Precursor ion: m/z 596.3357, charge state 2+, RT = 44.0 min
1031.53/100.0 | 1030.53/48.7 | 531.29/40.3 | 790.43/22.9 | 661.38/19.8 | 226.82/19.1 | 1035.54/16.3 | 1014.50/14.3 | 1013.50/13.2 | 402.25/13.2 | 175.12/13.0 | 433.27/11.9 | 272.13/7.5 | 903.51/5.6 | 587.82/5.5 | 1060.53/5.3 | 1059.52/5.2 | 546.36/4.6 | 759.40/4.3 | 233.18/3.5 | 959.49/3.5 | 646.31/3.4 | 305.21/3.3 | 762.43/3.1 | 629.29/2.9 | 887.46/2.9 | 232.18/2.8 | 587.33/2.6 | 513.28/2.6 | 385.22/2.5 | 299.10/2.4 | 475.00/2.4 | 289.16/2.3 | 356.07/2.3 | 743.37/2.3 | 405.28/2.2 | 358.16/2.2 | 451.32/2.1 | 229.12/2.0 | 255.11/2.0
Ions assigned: [(175.12, "y1 +R"), (289.16, "y2 +N"), (402.25, "y3 +I"), (531.29, "y4 +E"), (646.31, "y5 +D"), (759.40, "y6 +L"), (433.27, "b1 +[TMTpro]-Q"), (546.36, "b2 +L"), (661.38, "b3 +D"), (790.43, "b4 +E"), (903.51, "b5 +I"), (272.13, "y2-NH3"), (385.22, "y3-NH3"), (513.28, "y4-H2O"), (629.29, "y5-NH3"), (405.28, "a1"), (762.43, "a4"), (587.33, "precursor-H2O(2+)"), (587.82, "precursor-NH3(2+)"), (358.16, "int(LDE)"), (305.21, "tag ion")]
Peptide: [TMTpro]-QLDEINR, probability 99%
Modified residues: a TMTpro tag on the N-terminus
Formula: C44[13C]7H87N13[15N]2O17
Theoretical neutral mass: 1190.6580 Da
Mass error: -1.0 ppm
Explained intensity: 41%
Cleavages seen: 6 of 6
Observed mass: 1190.657 Da

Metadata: Proteolytic enzyme: trypsin. Instrument: Orbitrap Fusion Lumos.